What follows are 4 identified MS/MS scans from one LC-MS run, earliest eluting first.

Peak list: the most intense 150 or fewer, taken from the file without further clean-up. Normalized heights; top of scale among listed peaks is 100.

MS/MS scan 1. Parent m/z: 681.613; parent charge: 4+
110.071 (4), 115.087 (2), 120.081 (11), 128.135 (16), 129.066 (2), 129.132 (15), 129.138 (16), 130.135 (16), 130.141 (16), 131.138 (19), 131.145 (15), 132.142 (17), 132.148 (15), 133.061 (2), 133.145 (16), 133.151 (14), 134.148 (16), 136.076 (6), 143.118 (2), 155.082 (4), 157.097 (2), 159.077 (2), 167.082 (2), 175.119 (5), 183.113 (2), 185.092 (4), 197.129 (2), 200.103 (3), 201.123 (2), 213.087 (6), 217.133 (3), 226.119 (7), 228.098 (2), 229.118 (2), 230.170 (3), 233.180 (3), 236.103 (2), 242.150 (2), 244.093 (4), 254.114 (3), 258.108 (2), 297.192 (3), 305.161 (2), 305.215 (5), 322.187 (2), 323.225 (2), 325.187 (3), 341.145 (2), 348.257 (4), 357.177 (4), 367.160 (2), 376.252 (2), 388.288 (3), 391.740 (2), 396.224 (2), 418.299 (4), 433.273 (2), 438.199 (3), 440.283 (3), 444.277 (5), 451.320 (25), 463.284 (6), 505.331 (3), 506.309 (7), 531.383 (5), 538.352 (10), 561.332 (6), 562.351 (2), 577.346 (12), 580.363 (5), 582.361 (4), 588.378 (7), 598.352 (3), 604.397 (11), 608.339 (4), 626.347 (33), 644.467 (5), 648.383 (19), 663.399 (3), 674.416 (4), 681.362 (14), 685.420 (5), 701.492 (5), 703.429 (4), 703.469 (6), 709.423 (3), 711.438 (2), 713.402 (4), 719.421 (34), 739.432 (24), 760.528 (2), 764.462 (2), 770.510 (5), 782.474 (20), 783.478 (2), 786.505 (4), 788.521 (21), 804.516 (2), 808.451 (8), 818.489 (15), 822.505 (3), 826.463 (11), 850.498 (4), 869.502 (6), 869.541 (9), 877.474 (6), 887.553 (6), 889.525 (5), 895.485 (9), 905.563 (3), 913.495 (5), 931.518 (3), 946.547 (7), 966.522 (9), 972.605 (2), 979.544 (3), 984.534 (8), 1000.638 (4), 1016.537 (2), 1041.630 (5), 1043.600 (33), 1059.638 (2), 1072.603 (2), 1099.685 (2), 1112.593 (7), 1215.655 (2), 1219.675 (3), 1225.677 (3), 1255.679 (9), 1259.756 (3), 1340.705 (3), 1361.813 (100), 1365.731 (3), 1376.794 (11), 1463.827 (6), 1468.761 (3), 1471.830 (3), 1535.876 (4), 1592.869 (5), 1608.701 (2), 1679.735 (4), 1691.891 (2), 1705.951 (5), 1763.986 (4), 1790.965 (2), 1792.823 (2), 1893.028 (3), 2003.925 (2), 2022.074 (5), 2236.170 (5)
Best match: [TMTpro]-ASYISSAQLDQPDPGAVAAAAIFR
Confidence in the match: 99%
Also possible: nothing close
Calculated mass: 2722.4251 Da
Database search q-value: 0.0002
Protein's organism: Rattus norvegicus
Peak assignments: immonium F at 120.081; reporter at 128.135; reporter at 129.132; reporter at 129.138; reporter at 130.135; reporter at 130.141; reporter at 131.138; reporter at 131.145; reporter at 132.142; reporter at 132.148; reporter at 133.145; reporter at 133.151; reporter at 134.148; immonium Y at 136.076; y1+ at 175.119; int PGA at 226.119; int AVA at 242.150; y2-NH3+ at 305.161; whole tag at 305.215; y2+ at 322.187; int PGAV at 325.187; int DQP at 341.145; a1+ at 348.257; int QLD at 357.177; int PDPG at 367.160; b1+ at 376.252; int PGAVA at 396.224; int QPDP at 438.199; b2+ at 463.284; y4+ at 506.309; y5+ at 577.346; a3+ at 598.352; b3-H2O+ at 608.339; b3+ at 626.347; y6+ at 648.383; a4+ at 711.438; y7+ at 719.421; b4+ at 739.432; b5-H2O+ at 808.451; y8+ at 818.489; b5+ at 826.463; y9+ at 889.525; b6-H2O+ at 895.485; b6+ at 913.495; y10+ at 946.547; b7-H2O+ at 966.522; b7+ at 984.534; y11+ at 1043.600; b8+ at 1112.593; b9+ at 1225.677; y13+ at 1255.679; b10+ at 1340.705; y14-H2O+ at 1365.731; b11+ at 1468.761

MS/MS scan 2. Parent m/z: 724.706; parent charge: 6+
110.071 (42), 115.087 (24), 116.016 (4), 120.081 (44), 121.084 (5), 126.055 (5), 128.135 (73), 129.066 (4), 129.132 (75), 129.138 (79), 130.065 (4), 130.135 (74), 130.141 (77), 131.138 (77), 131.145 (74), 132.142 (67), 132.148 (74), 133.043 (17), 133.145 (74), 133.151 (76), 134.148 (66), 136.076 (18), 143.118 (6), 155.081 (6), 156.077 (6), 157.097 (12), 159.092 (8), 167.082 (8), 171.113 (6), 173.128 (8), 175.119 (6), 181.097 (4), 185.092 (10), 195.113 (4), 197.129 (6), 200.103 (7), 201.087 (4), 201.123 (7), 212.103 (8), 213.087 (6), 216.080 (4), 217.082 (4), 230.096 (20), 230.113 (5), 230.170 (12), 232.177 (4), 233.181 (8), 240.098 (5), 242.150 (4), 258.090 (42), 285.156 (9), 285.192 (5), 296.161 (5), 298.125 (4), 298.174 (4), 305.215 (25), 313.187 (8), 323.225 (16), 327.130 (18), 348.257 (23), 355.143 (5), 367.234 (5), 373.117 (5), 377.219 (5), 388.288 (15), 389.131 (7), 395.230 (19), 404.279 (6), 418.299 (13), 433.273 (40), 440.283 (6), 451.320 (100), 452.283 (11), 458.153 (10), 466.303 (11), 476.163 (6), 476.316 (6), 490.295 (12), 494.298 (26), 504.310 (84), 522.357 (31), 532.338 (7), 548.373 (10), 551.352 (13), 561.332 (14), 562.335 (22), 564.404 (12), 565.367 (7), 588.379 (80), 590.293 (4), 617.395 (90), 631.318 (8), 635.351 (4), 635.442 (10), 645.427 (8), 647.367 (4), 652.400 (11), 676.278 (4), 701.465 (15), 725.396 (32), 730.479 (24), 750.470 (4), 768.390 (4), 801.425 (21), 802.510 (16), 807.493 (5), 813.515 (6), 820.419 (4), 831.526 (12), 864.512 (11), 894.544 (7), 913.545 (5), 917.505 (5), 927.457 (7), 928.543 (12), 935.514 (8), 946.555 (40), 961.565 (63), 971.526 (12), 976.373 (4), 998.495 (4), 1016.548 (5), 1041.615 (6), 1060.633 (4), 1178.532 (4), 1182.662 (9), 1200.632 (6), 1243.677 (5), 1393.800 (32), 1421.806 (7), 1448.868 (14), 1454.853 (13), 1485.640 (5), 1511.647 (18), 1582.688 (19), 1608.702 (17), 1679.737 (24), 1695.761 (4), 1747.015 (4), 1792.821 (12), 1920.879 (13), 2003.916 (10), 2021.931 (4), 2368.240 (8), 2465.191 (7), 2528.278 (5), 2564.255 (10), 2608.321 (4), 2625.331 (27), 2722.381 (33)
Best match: [TMTpro]-QALLTDPC[Carbamidomethyl]MSLSPPC[Carbamidomethyl]FTEEDRFSLEALQTIHK[TMTpro]
Confidence in the match: 90%
Also possible: nothing close
Calculated mass: 4342.1933 Da
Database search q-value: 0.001
Protein's organism: Rattus norvegicus
Peak assignments: immonium H at 110.071; immonium F at 120.081; immonium F M+1 at 121.084; reporter at 128.135; reporter at 129.132; reporter at 129.138; reporter at 130.135; reporter at 130.141; reporter at 131.138; reporter at 131.145; reporter at 132.142; reporter at 132.148; immonium C(cam) at 133.043; reporter at 133.145; reporter at 133.151; reporter at 134.148; int SP-CO at 157.097; int SP-H2O at 167.082; int SL-CO at 173.128; int SP at 185.092; int PP at 195.113; int EA at 201.087; int SL at 201.123; int QT-H2O at 212.103; int DP at 213.087; int TD at 217.082; int PC[Carbamidomethyl]-CO at 230.096; int QT at 230.113; int LQ at 242.150; int PC[Carbamidomethyl] at 258.090; int LSP at 298.174; whole tag at 305.215; int ALQ at 313.187; int PPC[Carbamidomethyl] at 355.143; int DPC[Carbamidomethyl] at 373.117; int PC[Carbamidomethyl]M at 389.131; int LSPP at 395.230; b1+ at 433.273; y1+ at 451.320; int PC[Carbamidomethyl]MS at 476.163; a2+ at 476.316; b2+ at 504.310; y2+ at 588.379; b3+ at 617.395; int PC[Carbamidomethyl]MSLS at 676.278; y3+ at 701.465; b4+ at 730.479; y4+ at 802.510; b5-H2O+ at 813.515; b5+ at 831.526; y5-NH3+ at 913.545; b6-H2O+ at 928.543; b6+ at 946.555; y12+ at 1747.015; y17+ at 2368.240; y18+ at 2528.278; y19-NH3+ at 2608.321; y19+ at 2625.331; y20+ at 2722.381

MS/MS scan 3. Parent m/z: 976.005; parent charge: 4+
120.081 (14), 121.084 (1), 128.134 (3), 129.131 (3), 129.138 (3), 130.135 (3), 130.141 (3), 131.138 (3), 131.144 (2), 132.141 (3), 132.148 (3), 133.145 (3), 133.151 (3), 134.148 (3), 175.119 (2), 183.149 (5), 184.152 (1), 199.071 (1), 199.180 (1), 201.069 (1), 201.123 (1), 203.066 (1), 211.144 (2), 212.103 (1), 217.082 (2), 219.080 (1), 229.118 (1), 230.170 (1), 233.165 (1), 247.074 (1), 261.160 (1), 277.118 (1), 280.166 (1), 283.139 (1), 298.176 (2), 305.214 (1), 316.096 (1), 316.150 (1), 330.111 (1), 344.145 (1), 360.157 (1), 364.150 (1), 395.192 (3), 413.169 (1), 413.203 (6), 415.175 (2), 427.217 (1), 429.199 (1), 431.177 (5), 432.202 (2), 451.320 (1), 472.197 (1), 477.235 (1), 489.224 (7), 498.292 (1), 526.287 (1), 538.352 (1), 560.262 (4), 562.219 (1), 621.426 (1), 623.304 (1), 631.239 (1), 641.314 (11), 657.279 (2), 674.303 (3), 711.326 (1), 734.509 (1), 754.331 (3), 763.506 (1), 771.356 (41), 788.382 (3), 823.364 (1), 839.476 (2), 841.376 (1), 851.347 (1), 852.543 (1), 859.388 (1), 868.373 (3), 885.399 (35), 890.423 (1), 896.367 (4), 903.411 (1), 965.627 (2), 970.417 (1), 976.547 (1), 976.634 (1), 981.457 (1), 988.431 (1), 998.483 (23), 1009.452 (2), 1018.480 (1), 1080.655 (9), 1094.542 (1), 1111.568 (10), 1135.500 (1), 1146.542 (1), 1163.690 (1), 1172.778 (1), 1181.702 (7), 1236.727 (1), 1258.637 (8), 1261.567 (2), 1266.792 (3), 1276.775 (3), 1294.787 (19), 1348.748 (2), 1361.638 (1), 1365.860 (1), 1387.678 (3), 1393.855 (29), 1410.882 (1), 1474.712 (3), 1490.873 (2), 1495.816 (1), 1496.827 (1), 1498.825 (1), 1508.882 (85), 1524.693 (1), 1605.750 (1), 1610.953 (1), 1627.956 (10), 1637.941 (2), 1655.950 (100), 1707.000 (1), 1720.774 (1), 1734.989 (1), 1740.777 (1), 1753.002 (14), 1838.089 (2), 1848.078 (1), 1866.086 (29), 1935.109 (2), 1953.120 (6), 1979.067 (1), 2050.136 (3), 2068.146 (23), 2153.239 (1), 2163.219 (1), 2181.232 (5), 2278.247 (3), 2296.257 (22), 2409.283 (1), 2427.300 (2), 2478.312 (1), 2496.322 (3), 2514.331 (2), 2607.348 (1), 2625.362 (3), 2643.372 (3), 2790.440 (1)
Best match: [TMTpro]-DK[TMTpro]LDTLVDFPISDLDMSEFLINPNAGPC[Carbamidomethyl]R
Confidence in the match: 99%
Also possible: nothing close
Calculated mass: 3899.9935 Da
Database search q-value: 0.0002
Protein's organism: Rattus norvegicus
Peak assignments: immonium F at 120.081; immonium F M+1 at 121.084; reporter at 128.134; reporter at 129.131; reporter at 129.138; reporter at 130.135; reporter at 130.141; reporter at 131.138; reporter at 131.144; reporter at 132.141; reporter at 132.148; reporter at 133.145; reporter at 133.151; reporter at 134.148; y1+ at 175.119; int PI-CO at 183.149; int PI-CO M+1 at 184.152; int DT-H2O at 199.071; int MS-H2O at 201.069; int IS at 201.123; int SD at 203.066; int PI at 211.144; int NP at 212.103; int DT at 217.082; int MS at 219.080; int LD at 229.118; int FL-CO at 233.165; int DM at 247.074; int FL at 261.160; int EF at 277.118; int PIS-H2O at 280.166; int PNA at 283.139; int PIS at 298.176; whole tag at 305.214; int ISD at 316.150; int DLD at 344.145; int DFP at 360.157; int SEF at 364.150; int PISD at 413.203; y3-NH3+ at 415.175; int SDLD at 431.177; y3+ at 432.202; y4-NH3+ at 472.197; int SEFL at 477.235; y4+ at 489.224; int PISDL at 526.287; y5+ at 560.262; int PISDLD at 641.314; y6-NH3+ at 657.279; y6+ at 674.303; y7-NH3+ at 754.331; y7+ at 771.356; b2+ at 852.543; y8-NH3+ at 868.373; y8+ at 885.399; b3+ at 965.627; y9-NH3+ at 981.457; y9+ at 998.483; y18-H2O++ at 1009.452; b4+ at 1080.655; y10-NH3+ at 1094.542; y10+ at 1111.568; b5-H2O+ at 1163.690; b5+ at 1181.702; y11+ at 1258.637; a6+ at 1266.792; b6-H2O+ at 1276.775; b6+ at 1294.787; a7+ at 1365.860; y12+ at 1387.678; b7+ at 1393.855; y13+ at 1474.712; b8-H2O+ at 1490.873; b8+ at 1508.882; y14+ at 1605.750; a9+ at 1627.956; b9-H2O+ at 1637.941; b9+ at 1655.950; y15+ at 1720.774; b10-H2O+ at 1734.989; b10+ at 1753.002; a11+ at 1838.089; b11-H2O+ at 1848.078; b11+ at 1866.086; b12-H2O+ at 1935.109; b12+ at 1953.120; b13-H2O+ at 2050.136; b13+ at 2068.146; a14+ at 2153.239; b14-H2O+ at 2163.219; b14+ at 2181.232; b15-H2O+ at 2278.247; b15+ at 2296.257; b16-H2O+ at 2409.283; b16+ at 2427.300; b17-H2O+ at 2496.322; b17+ at 2514.331; b18-H2O+ at 2625.362; b18+ at 2643.372; b19+ at 2790.440

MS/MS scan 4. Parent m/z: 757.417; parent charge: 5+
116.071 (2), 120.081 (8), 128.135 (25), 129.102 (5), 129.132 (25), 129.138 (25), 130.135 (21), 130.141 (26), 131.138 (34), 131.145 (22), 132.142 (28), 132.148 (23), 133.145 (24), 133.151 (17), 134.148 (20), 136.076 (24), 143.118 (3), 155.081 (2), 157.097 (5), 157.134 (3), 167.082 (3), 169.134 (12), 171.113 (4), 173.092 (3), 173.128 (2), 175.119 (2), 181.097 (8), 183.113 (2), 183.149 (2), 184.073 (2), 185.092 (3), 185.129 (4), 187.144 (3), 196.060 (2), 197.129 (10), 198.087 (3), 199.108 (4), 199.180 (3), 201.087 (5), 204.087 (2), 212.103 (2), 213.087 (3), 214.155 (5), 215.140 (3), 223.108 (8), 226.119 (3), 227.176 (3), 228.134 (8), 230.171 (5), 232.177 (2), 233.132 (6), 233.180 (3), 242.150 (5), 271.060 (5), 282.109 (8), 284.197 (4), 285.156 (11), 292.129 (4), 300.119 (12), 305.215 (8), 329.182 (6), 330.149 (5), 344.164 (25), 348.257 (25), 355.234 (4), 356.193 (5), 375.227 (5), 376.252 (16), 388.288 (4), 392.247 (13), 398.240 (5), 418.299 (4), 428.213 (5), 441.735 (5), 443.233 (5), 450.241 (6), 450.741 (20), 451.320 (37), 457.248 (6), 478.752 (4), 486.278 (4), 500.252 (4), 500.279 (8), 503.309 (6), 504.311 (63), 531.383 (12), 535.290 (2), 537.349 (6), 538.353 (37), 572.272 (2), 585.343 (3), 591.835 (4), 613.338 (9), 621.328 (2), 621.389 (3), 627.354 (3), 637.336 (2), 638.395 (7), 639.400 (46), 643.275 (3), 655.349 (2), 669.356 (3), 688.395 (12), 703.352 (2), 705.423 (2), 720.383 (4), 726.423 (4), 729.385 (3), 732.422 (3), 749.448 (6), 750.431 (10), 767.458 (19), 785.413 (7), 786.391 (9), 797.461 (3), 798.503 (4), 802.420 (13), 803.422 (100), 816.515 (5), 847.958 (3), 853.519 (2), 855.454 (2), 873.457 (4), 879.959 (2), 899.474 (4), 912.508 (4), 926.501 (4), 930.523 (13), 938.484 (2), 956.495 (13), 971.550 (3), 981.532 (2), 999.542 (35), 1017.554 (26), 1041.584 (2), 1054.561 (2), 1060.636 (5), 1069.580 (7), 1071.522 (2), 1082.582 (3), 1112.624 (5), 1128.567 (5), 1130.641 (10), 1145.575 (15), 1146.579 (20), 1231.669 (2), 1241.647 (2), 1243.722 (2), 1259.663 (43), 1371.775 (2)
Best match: [TMTpro]-AQPSDPVM[Oxidation]LPTMIGLLAEAGVQLLSYQTSK[TMTpro]
Confidence in the match: 90%
Also possible: nothing close
Calculated mass: 3782.0495 Da
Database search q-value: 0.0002
Protein's organism: Rattus norvegicus
Peak assignments: reporter at 128.135; int GV-CO at 129.102; reporter at 129.132; reporter at 129.138; reporter at 130.135; reporter at 130.141; reporter at 131.138; reporter at 131.145; reporter at 132.142; reporter at 132.148; reporter at 133.145; reporter at 133.151; reporter at 134.148; immonium Y at 136.076; int IG-CO at 143.118; int GV at 157.097; int LA-CO at 157.134; int PS-H2O at 167.082; int PV-CO at 169.134; int IG at 171.113; int AE-CO at 173.092; int PT-H2O at 181.097; int PS at 185.092; int LA at 185.129; int PV at 197.129; int PT at 199.108; int LL-CO at 199.180; int AE at 201.087; int DP at 213.087; int QL-CO at 214.155; int QP at 226.119; int LL at 227.176; int VQ at 228.134; int QL at 242.150; int PSD-H2O at 282.109; int IGL at 284.197; int GVQ at 285.156; int YQ at 292.129; int PSD at 300.119; whole tag at 305.215; int PTM at 330.149; int PVM[Oxidation] at 344.164; a1+ at 348.257; int QLL at 355.234; int AGVQ at 356.193; y4-H2O++ at 375.227; b1+ at 376.252; int GVQL at 398.240; int LPTM at 443.233; y1+ at 451.320; y5-NH3++ at 457.248; int PTMIG at 500.252; y6-H2O++ at 500.279; b2+ at 504.311; y2+ at 538.353; int PTMIGL at 613.338; y3-H2O+ at 621.389; y3+ at 639.400; int PSDPVM[Oxidation] at 643.275; int PVM[Oxidation]LPT at 655.349; b4+ at 688.395; y4-H2O+ at 749.448; y4-NH3+ at 750.431; y4+ at 767.458; b5-H2O+ at 785.413; b5-NH3+ at 786.391; b5+ at 803.422; y5-H2O+ at 912.508; y5+ at 930.523; a7+ at 971.550; b7-H2O+ at 981.532; b7+ at 999.542; y6+ at 1017.554; y17++ at 1041.584; b8-CH4SO+ at 1082.582; y7-H2O+ at 1112.624; b8-H2O+ at 1128.567; y7+ at 1130.641; b8+ at 1146.579; a9+ at 1231.669; b9-H2O+ at 1241.647; y8+ at 1243.722; b9+ at 1259.663; y9+ at 1371.775

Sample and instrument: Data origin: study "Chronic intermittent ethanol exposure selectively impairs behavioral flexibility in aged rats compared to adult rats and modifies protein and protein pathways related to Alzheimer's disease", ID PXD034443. The origin of the sample is Rattus norvegicus. Experimental condition: material: hippocampus; time: aged (70 weeks old at start); tmt mix: ethanol gavage and water gavage rats; fraction: 4. Peptides were produced with trypsin as the protease. The experiment used Q Exactive HF as its mass spectrometer.